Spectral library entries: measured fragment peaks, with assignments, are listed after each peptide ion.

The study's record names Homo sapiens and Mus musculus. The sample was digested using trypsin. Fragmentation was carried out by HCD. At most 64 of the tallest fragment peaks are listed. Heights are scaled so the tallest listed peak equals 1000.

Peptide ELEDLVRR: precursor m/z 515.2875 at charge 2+
110.071 : 53; 111.200 : 33;
112.087 : 83 = imm(R-NH3); 120.081 : 99;
129.102 : 240; 130.086 : 73;
143.118 : 29; 147.112 : 148;
155.080 : 26; 158.091 : 33 = y1-NH3;
166.222 : 28; 175.119 : 426 = y1;
175.148 : 33; 185.165 : 29;
187.108 : 40; 197.128 : 157;
199.107 : 134; 215.139 : 361 = a2;
225.122 : 90 = b2-H2O; 227.103 : 80;
243.134 : 117 = b2; 245.076 : 36 = int(ED);
272.190 : 601 = y4^2+; 272.227 : 38;
275.206 : 51; 294.182 : 31;
314.192 : 92 = y2-NH3; 329.703 : 265 = y5^2+;
342.197 : 30; 351.197 : 32;
374.278 : 29; 387.269 : 29;
394.223 : 99 = y6^2+; 394.730 : 32;
413.260 : 112 = y3-NH3; 430.284 : 34 = y3;
446.262 : 42; 450.765 : 242 = y7^2+;
469.196 : 56 = b4-H2O; 487.203 : 33 = b4;
497.269 : 41; 497.765 : 43;
505.786 : 43; 506.282 : 1000 = parent-H2O^2+;
525.263 : 32; 526.344 : 51 = y4-NH3;
543.372 : 66 = y4; 612.345 : 51;
641.373 : 144 = y5-NH3; 656.296 : 31;
658.400 : 58 = y5; 727.383 : 40;
729.452 : 38; 730.445 : 29;
770.418 : 221 = y6-NH3; 787.441 : 88 = y6;
803.483 : 189; 853.496 : 39;
855.450 : 184 = b7; 873.462 : 81;
924.516 : 35; 932.525 : 155;
933.517 : 42; 1038.582 : 35
Match confidence: firm

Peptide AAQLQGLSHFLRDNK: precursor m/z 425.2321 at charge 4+
110.071 : 281 = imm(H); 115.086 : 1000 = a2;
115.096 : 62; 120.081 : 158 = imm(F);
129.066 : 62; 129.102 : 207 = y1-H2O;
130.086 : 119 = y1-NH3; 131.117 : 131;
136.076 : 141; 143.081 : 546 = b2;
143.117 : 131 = int(GL-CO); 147.112 : 172 = y1;
171.113 : 103 = int(GL); 175.118 : 58;
183.077 : 117; 196.144 : 102;
197.128 : 476; 200.103 : 246 = int(AQ);
214.154 : 151 = int(QL-CO); 224.139 : 85;
225.098 : 107 = int(SH); 225.123 : 173;
242.150 : 160 = int(QL); 261.155 : 347 = y2;
271.140 : 162 = b3; 353.181 : 68;
385.461 : 93; 396.215 : 79 = y10^3+;
410.210 : 76; 432.899 : 95;
433.226 : 306; 464.909 : 80;
465.252 : 264 = y7^2+; 507.603 : 96;
508.767 : 404 = y8^2+; 513.279 : 270;
519.263 : 103; 520.770 : 62;
529.776 : 71; 532.282 : 109 = y4;
565.309 : 79 = y9^2+; 576.789 : 58;
584.809 : 93 = y10-H2O^2+; 585.303 : 160 = y10-NH3^2+;
593.819 : 756 = y10^2+; 639.840 : 117;
640.332 : 114; 640.827 : 124;
645.367 : 136 = y5; 648.842 : 167 = y11-H2O^2+;
649.336 : 668 = y11-NH3^2+; 657.850 : 181 = y11^2+;
658.343 : 136; 664.348 : 61;
714.389 : 133 = y12^2+; 714.893 : 139 = y12^2+ iso1;
715.382 : 79; 735.376 : 127;
769.913 : 95 = y13-NH3^2+; 775.411 : 90 = y6-NH3;
792.435 : 410 = y6; 926.477 : 89;
929.497 : 99 = y7; 1016.521 : 103 = y8
Match confidence: firm

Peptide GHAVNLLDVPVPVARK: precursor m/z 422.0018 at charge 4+
110.071 : 41 = imm(H); 120.080 : 123;
129.102 : 65 = y1-H2O; 130.086 : 26 = y1-NH3;
143.118 : 216 = int(AV-CO); 147.113 : 33 = y1;
167.092 : 26 = a2; 169.133 : 553 = int(VP-CO);
171.112 : 62 = int(AV); 175.119 : 30;
183.113 : 26; 183.149 : 36;
187.108 : 293 = int(DV-CO); 195.088 : 99 = b2;
197.128 : 299 = int(VP); 200.138 : 92 = int(NL-CO);
201.123 : 40 = int(LD-CO); 203.134 : 25;
215.103 : 54 = int(DV); 228.135 : 26 = int(NL);
229.118 : 63 = int(LD); 246.091 : 41;
266.125 : 119 = b3; 274.153 : 172;
282.666 : 60; 285.689 : 339 = y5^2+;
286.139 : 23; 312.154 : 79 = int(DVP);
330.695 : 32; 334.186 : 32;
365.193 : 71 = b4; 374.252 : 46 = y3;
383.749 : 225 = y7^2+; 419.241 : 26;
433.285 : 68 = y8^2+; 442.278 : 138;
444.204 : 25; 444.279 : 105;
451.241 : 38 = a5; 451.763 : 199;
473.320 : 58 = y4; 479.236 : 261 = b5;
490.279 : 42; 490.800 : 32 = y9^2+;
493.250 : 40; 528.278 : 64;
553.350 : 36 = y5-NH3; 564.326 : 53 = a6;
570.255 : 27; 570.372 : 1000 = y5;
574.309 : 25 = b6-H2O; 575.297 : 77 = b6-NH3;
587.329 : 56; 592.201 : 23;
592.319 : 469 = b6; 638.400 : 39;
669.442 : 66 = y6; 672.392 : 156;
675.344 : 38; 686.353 : 27;
766.491 : 425 = y7; 820.430 : 99 = b8;
902.521 : 101; 919.506 : 26 = b9
Match confidence: firm